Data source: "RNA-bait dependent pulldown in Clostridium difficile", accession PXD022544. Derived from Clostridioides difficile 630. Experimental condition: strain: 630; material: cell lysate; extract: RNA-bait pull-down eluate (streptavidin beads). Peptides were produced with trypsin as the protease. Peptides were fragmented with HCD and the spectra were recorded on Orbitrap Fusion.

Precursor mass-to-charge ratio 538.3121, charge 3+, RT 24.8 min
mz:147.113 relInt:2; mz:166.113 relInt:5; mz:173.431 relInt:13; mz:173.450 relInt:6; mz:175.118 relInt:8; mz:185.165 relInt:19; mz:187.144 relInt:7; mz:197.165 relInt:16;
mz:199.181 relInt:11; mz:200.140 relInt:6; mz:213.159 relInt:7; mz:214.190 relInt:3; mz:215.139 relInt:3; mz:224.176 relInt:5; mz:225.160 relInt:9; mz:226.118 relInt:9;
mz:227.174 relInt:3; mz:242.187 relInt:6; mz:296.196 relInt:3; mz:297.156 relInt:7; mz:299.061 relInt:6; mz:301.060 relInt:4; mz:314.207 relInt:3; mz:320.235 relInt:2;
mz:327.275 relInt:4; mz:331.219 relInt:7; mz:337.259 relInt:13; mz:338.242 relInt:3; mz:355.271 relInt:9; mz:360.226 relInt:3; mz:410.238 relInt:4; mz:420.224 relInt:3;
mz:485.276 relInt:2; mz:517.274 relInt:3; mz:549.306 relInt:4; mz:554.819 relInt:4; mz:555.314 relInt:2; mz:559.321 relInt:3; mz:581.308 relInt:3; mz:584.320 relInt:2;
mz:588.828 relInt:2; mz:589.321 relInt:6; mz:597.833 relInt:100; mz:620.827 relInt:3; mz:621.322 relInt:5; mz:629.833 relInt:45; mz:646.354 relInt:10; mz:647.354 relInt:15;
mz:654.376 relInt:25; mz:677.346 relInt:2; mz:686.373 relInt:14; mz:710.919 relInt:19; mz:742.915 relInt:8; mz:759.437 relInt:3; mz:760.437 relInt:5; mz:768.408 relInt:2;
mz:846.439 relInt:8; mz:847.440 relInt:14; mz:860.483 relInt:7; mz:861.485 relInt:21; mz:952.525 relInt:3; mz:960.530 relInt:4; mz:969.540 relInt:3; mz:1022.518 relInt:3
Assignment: KLIPQAIELM[+15.9949]ERR
Estimated probability: 99%
Modifications: oxidation on M10; Bonds covered: 7 of 12; From protein: Transcriptional regulator, SorC family (cggR, Q181U1); Location: 10-22; Species: Clostridioides difficile; Order not shown by the fragments: A6-E11
Ions assigned: {"166.113": "y2^2", "175.118": "y1", "214.190": "a2", "224.176": "b2-18", "225.160": "b2-17", "242.187": "b2", "297.156": "PQA internal", "327.275": "a3", "331.219": "y2", "337.259": "b3-18", "338.242": "b3-17", "355.271": "b3", "410.238": "IPQA internal", "420.224": "y10^3", "485.276": "y8-64^2", "517.274": "y8^2", "549.306": "y9-64^2", "581.308": "y9^2", "597.833": "y10-64^2", "620.827": "y10-18^2", "621.322": "y10-17^2", "629.833": "y10^2", "654.376": "y11-64^2", "686.373": "y11^2", "710.919": "y12-64^2", "742.915": "y12^2", "969.540": "y8-64"}